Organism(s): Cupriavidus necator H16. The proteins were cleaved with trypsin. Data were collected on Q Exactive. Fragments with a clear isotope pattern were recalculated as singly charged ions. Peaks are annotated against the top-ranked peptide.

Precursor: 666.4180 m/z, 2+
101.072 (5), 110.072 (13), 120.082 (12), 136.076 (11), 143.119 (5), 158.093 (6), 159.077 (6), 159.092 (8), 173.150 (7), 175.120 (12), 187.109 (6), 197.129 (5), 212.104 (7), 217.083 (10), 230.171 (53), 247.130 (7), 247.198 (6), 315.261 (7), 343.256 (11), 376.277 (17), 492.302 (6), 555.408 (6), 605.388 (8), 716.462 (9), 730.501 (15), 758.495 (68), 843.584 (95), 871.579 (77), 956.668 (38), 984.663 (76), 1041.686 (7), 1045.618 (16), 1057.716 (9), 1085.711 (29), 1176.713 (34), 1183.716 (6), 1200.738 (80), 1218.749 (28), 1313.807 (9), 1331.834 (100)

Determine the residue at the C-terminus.
L/I (leucine or isoleucine).

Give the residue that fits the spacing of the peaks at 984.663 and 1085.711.
That is a gap of 101.048, so it matches threonine (T) (residue mass 101.048).

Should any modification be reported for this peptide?
Yes. Modification entry: a TMT 6/10/11-plex tag on the N-terminus and a TMT 6/10/11-plex tag on K1.

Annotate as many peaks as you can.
{"y2": 247.130, "b3": 758.495, "b4": 871.579, "b5": 984.663, "b6": 1085.711, "b7": 1200.738, "b7-NH3": 1183.716, "a3": 730.501, "a4": 843.584, "a5": 956.668, "a6": 1057.716, "p": 1331.834, "cleaved tag": 230.171}

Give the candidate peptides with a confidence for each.
(tmt)-K(tmt)GNLLTDL [0.95]